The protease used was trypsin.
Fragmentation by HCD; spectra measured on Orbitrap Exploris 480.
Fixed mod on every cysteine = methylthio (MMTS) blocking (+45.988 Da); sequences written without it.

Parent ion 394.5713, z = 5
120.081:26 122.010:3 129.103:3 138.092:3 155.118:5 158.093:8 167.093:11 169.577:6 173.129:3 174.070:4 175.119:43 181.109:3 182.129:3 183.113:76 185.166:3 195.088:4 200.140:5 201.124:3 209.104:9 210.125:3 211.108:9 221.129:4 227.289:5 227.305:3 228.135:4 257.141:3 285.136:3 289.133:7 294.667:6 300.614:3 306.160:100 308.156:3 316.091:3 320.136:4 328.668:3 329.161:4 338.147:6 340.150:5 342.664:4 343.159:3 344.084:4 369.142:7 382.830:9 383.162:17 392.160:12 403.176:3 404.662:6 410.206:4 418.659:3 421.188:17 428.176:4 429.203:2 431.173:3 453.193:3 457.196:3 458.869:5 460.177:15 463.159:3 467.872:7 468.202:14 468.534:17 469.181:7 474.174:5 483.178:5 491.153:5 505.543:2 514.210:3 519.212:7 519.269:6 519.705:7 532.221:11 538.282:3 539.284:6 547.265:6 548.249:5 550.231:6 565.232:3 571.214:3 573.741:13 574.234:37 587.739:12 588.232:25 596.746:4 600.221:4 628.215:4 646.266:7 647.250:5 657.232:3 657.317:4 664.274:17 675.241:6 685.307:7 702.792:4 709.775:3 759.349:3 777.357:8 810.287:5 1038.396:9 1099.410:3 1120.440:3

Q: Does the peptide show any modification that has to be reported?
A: Modifications to report: none.

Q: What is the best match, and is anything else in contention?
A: QVEAHHFCGHINEDMR (confidence 99%)

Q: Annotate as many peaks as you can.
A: 175.119 [y1], 306.160 [y2], 421.188 [y3], 550.231 [y4], 664.274 [y5], 777.357 [y6], 1120.440 [y9], 702.792 [y11++], 228.135 [b2], 596.746 [b10++], 158.093 [y1-NH3], 289.133 [y2-NH3], 403.176 [y3-H2O], 532.221 [y4-H2O], 646.266 [y5-H2O], 647.250 [y5-NH3], 759.349 [y6-H2O], 210.125 [b2-H2O], 211.108 [b2-NH3], 340.150 [b3-NH3], 410.206 [b4-H2O], 547.265 [b5-H2O], 548.249 [b5-NH3], 685.307 [b6-NH3], 342.664 [b6-H2O++], 343.159 [b6-NH3++], 1038.396 [b9-NH3], 519.212 [b9-H2O++], 519.705 [b9-NH3++], 587.739 [b10-H2O++], 588.232 [b10-NH3++], 200.140 [a2], 167.093 [int. GH-CO], 181.109 [int. AH-CO], 195.088 [int. GH], 209.104 [int. AH], 257.141 [int. HF-CO], 285.136 [int. HF], 320.136 [int. EAH-H2O], 338.147 [int. EAH], 344.084 [int. CGH], 491.153 [int. HFCG], 120.081 [immonium F]

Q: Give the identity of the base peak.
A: The signal at m/z 306.160 is annotated y2: the last 2 residues (MR), charge 1+.

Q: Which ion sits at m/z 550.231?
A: m/z 550.231 is due to y4, that is, the last 4 residues (EDMR), charge 1+.

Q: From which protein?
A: Oil body-associated protein 1A (OBAP1A, Q9ZVY7), residues 60 to 75.